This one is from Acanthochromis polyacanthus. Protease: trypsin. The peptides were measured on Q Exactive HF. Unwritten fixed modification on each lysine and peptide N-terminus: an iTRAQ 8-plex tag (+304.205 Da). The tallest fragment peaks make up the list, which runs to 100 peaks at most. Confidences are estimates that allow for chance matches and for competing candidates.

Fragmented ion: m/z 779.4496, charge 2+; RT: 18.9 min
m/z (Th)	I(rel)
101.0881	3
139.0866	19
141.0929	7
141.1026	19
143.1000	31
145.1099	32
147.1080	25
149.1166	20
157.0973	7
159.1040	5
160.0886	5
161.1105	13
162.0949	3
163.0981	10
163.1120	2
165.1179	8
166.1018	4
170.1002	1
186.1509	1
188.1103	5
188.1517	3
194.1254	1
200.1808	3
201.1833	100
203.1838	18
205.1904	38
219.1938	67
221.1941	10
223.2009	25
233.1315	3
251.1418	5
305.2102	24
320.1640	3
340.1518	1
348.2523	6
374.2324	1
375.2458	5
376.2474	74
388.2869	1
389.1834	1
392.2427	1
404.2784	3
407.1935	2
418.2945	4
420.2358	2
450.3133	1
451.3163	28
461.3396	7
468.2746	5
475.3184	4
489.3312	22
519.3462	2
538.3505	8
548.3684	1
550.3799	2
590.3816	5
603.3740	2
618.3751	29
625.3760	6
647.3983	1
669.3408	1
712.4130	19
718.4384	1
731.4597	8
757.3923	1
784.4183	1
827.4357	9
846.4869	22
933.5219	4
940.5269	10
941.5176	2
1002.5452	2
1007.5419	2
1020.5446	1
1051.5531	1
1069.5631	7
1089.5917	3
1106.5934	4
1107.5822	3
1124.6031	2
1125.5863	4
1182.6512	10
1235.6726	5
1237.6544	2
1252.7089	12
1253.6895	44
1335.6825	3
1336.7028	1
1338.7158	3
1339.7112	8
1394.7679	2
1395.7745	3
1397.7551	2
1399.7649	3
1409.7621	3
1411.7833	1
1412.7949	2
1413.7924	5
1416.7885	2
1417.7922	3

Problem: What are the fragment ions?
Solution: {"y1": 451.3163, "y2": 538.3505, "y3": 625.3760, "y4": 712.4130, "y5": 827.4357, "y6": 940.5269, "y7": 1069.5631, "y8": 1182.6512, "b1": 376.2474, "b2": 489.3312, "b3": 618.3751, "b4": 731.4597, "b5": 846.4869, "b6": 933.5219, "b7": 1020.5446, "b8": 1107.5822, "y7-H2O": 1051.5531, "b7-H2O": 1002.5452, "a1": 348.2523, "a2": 461.3396, "a3": 590.3816, "intact tag": 305.2102}

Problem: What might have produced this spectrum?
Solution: ALELDSSSK
Probability correct: 0.99

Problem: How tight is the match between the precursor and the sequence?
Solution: Since the calculated m/z is 779.4508, the error works out to -1.6 ppm.

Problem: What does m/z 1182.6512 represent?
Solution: m/z 1182.6512 represents y8, namely the last 8 residues (LELDSSSK), charge 1+.

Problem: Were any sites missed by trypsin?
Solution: None.

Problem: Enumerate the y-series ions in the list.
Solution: y1, y2, y3, y4, y5, y6, y7 and y8.